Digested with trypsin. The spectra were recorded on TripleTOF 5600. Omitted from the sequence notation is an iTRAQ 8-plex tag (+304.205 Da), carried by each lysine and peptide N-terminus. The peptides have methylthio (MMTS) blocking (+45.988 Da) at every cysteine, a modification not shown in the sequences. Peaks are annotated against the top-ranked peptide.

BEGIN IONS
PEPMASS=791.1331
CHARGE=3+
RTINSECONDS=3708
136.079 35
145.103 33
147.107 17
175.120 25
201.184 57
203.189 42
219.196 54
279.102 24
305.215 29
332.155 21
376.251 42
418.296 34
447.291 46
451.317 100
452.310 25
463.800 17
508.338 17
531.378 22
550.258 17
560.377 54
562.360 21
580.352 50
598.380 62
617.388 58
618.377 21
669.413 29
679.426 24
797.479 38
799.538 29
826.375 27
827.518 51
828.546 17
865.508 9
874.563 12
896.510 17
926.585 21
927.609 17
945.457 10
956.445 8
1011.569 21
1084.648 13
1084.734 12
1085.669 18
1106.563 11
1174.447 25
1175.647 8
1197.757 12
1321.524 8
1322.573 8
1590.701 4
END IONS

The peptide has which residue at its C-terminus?
Lysine [K].

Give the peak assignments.
451.317: y1 +K
598.380: y2 +F
669.413: y3 +A
797.479: y4 +Q
1011.569: y6 +DV
376.251: b1 +A
447.291: b2 +A
560.377: b3 +L
617.388: b4 +G
827.518: b6 +PL
926.585: b7 +V
1084.648: b9 +TG
1197.757: b10 +L

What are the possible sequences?
AALGPLVTGLYDVQAFK
Estimated confidence: very strong